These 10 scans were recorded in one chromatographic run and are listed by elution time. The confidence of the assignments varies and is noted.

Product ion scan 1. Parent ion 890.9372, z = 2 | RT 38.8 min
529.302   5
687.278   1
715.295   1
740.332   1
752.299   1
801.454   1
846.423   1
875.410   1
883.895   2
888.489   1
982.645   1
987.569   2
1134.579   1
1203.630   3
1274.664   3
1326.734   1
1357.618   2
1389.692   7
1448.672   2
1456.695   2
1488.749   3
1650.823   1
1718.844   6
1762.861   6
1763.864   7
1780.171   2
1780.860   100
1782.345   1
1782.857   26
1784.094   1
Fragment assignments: 529.30 y5, 801.45 y8, 888.49 y9, 987.57 y10, 1203.63 y12, 1274.66 y13, 1389.69 y14, 1488.75 y15, 1448.67 b14, 1780.86 p
Proposed peptide: EYVN(+0.98)ASEVSSGKPVSAR
Posterior probability: 90%

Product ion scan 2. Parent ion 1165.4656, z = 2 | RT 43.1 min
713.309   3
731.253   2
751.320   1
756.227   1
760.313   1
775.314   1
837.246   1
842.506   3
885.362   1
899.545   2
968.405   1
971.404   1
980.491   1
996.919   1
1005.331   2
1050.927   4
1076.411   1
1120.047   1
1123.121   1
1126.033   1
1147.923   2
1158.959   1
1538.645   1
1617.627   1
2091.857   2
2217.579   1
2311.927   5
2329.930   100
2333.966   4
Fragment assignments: 968.41 y8, 1617.63 y15, 1050.93 y20++, 713.31 b7, 885.36 b9, 2329.93 p
Proposed peptide: NDPDSALGN(+0.98)GSGEFSQNSM(+15.99)EEK
Posterior probability: 60%
Close rivals: something else (confidence 40%)

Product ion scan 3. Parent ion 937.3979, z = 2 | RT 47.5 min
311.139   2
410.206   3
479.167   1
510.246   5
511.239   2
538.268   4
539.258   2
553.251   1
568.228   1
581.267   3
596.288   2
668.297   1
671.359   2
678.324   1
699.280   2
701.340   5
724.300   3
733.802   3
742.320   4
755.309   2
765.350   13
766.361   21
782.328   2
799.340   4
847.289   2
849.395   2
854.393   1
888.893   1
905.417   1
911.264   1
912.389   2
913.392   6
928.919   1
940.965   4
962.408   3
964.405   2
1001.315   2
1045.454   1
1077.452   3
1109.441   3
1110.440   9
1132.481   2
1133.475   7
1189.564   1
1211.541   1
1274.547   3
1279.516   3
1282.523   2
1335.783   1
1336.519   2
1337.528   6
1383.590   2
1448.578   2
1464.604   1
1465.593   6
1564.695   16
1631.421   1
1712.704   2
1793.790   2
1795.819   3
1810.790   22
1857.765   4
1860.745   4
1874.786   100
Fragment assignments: 912.39 y8, 1132.48 y10, 1279.52 y11, 1336.52 y12, 1464.60 y13, 782.33 y14++, 311.14 b2, 410.21 b3, 538.27 b4, 742.32 b6, 799.34 b7, 962.41 b8, 678.32 b6-CH4SO, 724.30 b6-H2O
Proposed peptide: YFVQGM(+15.99)GYM(+31.99)PSASMTR
Posterior probability: 30%
Close rivals: YFVQGM(+15.99)GYMPSASM(+31.99)TR (confidence 10%); something else (confidence 60%)
Too few site-determining ions to place the modification firmly.

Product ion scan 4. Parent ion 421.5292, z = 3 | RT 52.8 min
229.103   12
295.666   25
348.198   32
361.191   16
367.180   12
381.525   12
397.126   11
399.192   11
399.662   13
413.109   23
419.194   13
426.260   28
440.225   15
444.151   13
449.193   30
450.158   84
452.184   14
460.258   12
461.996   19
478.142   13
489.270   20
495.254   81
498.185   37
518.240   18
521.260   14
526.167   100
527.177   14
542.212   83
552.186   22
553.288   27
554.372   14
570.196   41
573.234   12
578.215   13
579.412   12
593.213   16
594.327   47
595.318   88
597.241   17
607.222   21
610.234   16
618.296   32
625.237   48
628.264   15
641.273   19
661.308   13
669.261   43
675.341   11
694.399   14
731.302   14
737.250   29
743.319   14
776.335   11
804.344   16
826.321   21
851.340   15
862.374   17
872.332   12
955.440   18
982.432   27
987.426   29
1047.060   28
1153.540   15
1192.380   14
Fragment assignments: 495.25 y4, 594.33 y5, 570.20 b5, 669.26 b6, 399.19 b4-H2O, 552.19 b5-H2O, 641.27 a6
Proposed peptide: LDTSEVVFNSK with an aluminium ion in place of three protons (+23.958 Da); the site is not settled
Posterior probability: 40%
Close rivals: something else (confidence 60%)

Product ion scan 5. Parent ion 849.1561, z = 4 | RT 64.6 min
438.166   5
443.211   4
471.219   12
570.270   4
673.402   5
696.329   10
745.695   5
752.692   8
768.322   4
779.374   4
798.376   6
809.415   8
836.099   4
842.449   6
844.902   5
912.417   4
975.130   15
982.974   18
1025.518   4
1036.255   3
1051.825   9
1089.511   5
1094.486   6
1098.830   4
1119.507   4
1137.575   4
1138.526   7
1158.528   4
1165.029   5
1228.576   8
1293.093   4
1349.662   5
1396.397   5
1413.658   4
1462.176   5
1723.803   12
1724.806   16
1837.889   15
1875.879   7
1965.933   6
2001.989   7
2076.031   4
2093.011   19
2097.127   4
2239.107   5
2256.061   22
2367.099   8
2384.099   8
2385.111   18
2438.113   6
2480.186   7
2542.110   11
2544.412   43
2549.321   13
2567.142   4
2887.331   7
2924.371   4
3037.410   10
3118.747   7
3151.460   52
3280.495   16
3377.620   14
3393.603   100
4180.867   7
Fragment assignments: 673.40 y5, 798.38 y12++, 1723.80 y13, 982.97 y15++, 2093.01 y16, 2256.06 y17, 752.69 y17+++, 2385.11 y18, 1228.58 y19++, 1293.09 y20++, 1349.66 y21++, 1413.66 y22++, 1462.18 y23++, 975.13 y23+++, 3280.50 y26, 471.22 b4, 696.33 b6, 809.42 b7, 1138.53 b10, 2076.03 y16-NH3, 2239.11 y17-NH3, 2367.10 y18-H2O, 2438.11 y19-H2O, 844.90 p-NH3++++, 3393.60 p, 443.21 internal LEAE, 1724.81 y13 iso1
Proposed peptide: LQNDPQLEAEYQQLQE(+14.02)DHQRQDQLREK
Posterior probability: 10%
Close rivals: LQNDPQLEAEYQQLQEDHQR(+14.02)QDQLREK (confidence 10%); LQNDPQLEAEYQQLQEDHQRQD(+14.02)QLREK (confidence 10%); LQNDPQLEAEYQQLQED(+14.02)HQRQDQLREK (confidence 10%); something else (confidence 60%)
Too few site-determining ions to place the modification firmly.

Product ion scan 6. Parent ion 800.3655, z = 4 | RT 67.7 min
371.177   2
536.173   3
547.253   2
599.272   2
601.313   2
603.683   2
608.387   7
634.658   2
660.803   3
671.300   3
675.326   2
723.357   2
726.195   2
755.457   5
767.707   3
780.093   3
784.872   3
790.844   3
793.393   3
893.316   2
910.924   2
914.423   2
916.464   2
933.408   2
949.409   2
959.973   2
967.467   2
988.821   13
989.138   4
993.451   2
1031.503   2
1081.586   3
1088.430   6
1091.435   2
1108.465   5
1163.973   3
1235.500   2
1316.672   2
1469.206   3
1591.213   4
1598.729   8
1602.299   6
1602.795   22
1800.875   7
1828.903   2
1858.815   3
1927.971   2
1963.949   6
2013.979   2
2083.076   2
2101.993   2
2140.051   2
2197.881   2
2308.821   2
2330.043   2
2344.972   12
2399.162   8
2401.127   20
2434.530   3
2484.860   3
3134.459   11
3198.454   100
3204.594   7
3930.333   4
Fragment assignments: 1088.43 y9, 1235.50 y10, 608.39 b5, 755.46 b6, 1800.88 b16, 1963.95 b17, 2197.88 y19-H2O, 1163.97 y20-H2O++, 3198.45 p
Proposed peptide: RPIIQFVESGDDKNSNYFSM(+15.99)DSM(+31.99)EGKR
Posterior probability: 35%
Close rivals: something else (confidence 65%)

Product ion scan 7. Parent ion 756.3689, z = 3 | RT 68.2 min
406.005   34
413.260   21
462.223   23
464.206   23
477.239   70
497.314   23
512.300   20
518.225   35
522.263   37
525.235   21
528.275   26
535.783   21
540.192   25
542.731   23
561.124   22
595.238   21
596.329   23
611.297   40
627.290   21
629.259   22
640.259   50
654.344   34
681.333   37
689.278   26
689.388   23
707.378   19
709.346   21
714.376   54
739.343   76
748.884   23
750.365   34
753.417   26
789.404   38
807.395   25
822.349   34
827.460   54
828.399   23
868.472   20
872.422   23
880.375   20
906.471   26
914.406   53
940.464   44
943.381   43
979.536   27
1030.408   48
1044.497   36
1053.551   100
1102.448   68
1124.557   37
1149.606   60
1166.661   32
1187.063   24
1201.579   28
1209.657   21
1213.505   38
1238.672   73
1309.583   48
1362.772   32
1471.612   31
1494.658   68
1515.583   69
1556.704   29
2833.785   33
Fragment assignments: 525.24 y4, 640.26 y5, 739.34 y6, 943.38 y8, 1030.41 y9, 714.38 b7, 940.46 b9, 1053.55 b10, 1166.66 b11, 462.22 b9-NH3++, 1149.61 b11-NH3, 654.34 b13-NH3++, 750.37 p-H2O+++
Proposed peptide: GQTEGKIPELLASGM(+15.99)VDNM(+31.99)TK
Posterior probability: 35%
Close rivals: something else (confidence 65%)

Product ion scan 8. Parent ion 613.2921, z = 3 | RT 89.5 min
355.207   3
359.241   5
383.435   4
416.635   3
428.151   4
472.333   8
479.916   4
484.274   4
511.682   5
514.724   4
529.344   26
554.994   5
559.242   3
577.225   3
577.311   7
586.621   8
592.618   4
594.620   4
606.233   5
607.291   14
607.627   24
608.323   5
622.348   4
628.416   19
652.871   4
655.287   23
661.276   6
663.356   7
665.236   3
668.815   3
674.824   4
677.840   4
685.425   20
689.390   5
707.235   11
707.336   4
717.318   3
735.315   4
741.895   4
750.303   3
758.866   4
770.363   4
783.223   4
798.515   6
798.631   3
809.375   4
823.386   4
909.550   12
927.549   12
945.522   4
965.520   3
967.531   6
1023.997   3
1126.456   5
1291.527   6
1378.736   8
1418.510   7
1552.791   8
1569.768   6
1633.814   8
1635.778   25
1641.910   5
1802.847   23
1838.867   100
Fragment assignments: 359.24 y3, 472.33 y4, 529.34 y5, 628.42 y6, 685.43 y7, 798.52 y8, 927.55 y9, 1633.81 y14, 783.22 b6, 577.23 b9++, 909.55 y9-H2O, 511.68 b8-H2O++, 1291.53 b11-H2O, 823.39 b15-H2O++, 607.29 p-H2O+++, 607.63 p-NH3+++
Proposed peptide: GFDEYM(+15.99)KELGVGIALR and an aluminium ion in place of three protons (+23.958 Da), position not fixed by the fragments
Posterior probability: 90%

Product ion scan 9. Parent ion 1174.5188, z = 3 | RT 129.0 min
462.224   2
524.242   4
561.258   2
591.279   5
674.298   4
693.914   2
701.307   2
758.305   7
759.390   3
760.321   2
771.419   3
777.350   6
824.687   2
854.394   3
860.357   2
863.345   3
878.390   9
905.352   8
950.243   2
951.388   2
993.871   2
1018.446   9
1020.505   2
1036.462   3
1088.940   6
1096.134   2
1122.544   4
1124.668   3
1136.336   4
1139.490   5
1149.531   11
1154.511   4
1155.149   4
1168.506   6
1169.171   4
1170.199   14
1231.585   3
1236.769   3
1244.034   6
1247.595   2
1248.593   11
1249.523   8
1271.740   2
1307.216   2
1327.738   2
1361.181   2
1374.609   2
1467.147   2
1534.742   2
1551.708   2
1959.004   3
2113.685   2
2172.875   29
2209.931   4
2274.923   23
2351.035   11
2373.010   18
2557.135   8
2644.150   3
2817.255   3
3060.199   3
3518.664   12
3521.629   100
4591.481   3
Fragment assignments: 524.24 y4, 905.35 y7, 1018.45 y8, 674.30 y11++, 2172.88 y18, 2373.01 y20, 2557.14 y22, 2644.15 y23, 591.28 b5, 777.35 b7, 878.39 b8, 1036.46 b10, 1149.53 b11, 1248.59 b12, 1534.74 b15, 860.36 y14-H2O++, 2209.93 y19-CH4SO, 760.32 b7-NH3, 1231.59 b12-NH3, 2817.26 b26-H2O, 1168.51 p-H2O+++
Proposed peptide: SNLFEDATSALVTGQSYENM(+15.99)VTEIMSM(+31.99)GYER
Posterior probability: 20%
Close rivals: SNLFEDATSALVTGQSYENM(+15.99)VTEIM(+31.99)SMGYER (confidence 20%); something else (confidence 60%)
Too few site-determining ions to place the modification firmly.

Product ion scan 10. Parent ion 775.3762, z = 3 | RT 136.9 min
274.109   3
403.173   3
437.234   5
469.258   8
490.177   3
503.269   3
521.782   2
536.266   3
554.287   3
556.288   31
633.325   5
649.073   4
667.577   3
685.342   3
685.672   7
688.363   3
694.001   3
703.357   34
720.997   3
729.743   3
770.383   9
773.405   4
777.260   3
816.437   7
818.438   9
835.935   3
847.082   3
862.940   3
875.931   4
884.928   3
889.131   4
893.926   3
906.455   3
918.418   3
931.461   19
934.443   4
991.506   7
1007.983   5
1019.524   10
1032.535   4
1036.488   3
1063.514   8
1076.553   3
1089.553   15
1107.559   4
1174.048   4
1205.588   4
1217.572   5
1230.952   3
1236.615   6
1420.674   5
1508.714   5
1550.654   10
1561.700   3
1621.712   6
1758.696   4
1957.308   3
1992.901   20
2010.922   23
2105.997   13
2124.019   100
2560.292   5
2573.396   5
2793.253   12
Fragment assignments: 469.26 y3, 556.29 y4, 703.36 y5, 816.44 y6, 931.46 y7, 1032.54 y8, 1089.55 y9, 2010.92 y16, 2124.02 y17, 1019.52 b8, 1508.71 b13, 884.93 b15++, 685.34 y5-H2O, 536.27 y9-H2O++, 1992.90 y16-H2O, 2106.00 y17-H2O, 1217.57 b10-H2O, 875.93 b15-H2O++
Proposed peptide: SIIW(+31.99)RPSFSEGTDLFSFFR
Posterior probability: 80%
Close rivals: something else (confidence 20%)

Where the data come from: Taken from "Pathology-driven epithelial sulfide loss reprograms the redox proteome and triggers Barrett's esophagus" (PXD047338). Species of origin: Homo sapiens. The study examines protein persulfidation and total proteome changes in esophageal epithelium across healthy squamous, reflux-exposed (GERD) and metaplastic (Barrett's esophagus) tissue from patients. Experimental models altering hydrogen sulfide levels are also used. The sample was digested using trypsin. What were the spectra measured on? timsTOF Pro 2.